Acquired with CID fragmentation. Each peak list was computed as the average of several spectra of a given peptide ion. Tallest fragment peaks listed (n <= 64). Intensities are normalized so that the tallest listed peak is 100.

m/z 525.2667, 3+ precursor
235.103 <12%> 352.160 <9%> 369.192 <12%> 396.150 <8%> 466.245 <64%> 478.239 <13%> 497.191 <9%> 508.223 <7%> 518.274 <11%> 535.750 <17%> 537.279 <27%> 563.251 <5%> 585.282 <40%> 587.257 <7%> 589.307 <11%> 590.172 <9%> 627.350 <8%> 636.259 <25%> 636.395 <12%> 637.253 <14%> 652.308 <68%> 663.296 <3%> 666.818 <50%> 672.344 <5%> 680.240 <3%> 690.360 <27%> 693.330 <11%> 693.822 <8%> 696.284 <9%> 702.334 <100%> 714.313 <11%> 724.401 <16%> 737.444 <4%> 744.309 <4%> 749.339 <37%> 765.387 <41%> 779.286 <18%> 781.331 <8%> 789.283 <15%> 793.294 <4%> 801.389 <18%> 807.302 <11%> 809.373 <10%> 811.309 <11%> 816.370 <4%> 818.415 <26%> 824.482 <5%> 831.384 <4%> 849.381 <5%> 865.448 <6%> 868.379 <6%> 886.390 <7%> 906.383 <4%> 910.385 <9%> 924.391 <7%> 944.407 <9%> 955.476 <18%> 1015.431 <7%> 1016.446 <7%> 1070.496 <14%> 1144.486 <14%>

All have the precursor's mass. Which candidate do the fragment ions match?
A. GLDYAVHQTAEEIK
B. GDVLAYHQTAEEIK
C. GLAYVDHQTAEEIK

Choose C, GLAYVDHQTAEEIK.

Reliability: firm, 99%
Peaks accounted for: internal VDH 352.160, y(8)++ 478.239, y(4)+ 518.274, y(9)++ 535.750, y(10)++ 585.282, y(5)+ 589.307, y(11)++ 666.818, y(6)-H2O+ 672.344, y(6)+ 690.360, y(12)-H2O++ 693.330, y(12)-NH3++ 693.822, y(12)++ 702.334, y(7)-NH3+ 801.389, y(7)+ 818.415, y(8)+ 955.476, y(9)+ 1070.496